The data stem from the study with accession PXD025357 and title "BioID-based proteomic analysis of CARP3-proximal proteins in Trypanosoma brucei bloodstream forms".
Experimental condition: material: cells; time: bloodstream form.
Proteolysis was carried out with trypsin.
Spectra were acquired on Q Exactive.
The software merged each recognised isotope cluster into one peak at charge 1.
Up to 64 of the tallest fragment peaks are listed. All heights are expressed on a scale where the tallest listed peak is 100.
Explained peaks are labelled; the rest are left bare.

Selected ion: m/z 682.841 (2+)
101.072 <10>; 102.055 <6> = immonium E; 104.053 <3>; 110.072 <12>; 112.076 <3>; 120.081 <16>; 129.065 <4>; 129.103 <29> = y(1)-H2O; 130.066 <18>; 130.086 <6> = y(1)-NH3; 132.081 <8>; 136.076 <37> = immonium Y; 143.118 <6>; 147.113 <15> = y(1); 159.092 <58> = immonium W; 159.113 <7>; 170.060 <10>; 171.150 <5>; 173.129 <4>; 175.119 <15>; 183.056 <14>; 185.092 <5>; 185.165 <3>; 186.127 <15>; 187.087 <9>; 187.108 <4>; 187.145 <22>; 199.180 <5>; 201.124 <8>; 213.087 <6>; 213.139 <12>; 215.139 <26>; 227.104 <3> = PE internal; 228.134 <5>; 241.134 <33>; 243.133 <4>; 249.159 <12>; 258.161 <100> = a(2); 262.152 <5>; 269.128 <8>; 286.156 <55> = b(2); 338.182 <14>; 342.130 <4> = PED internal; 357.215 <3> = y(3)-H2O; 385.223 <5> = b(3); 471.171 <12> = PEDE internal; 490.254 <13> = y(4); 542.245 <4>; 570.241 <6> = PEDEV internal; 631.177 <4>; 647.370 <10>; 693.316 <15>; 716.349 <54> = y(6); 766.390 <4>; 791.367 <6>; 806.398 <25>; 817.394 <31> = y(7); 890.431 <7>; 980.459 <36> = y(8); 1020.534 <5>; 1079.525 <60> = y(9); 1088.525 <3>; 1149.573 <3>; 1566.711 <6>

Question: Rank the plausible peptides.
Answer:
  WVVYTPEDEVK: 0.99

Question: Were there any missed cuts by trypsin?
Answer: No missed sites.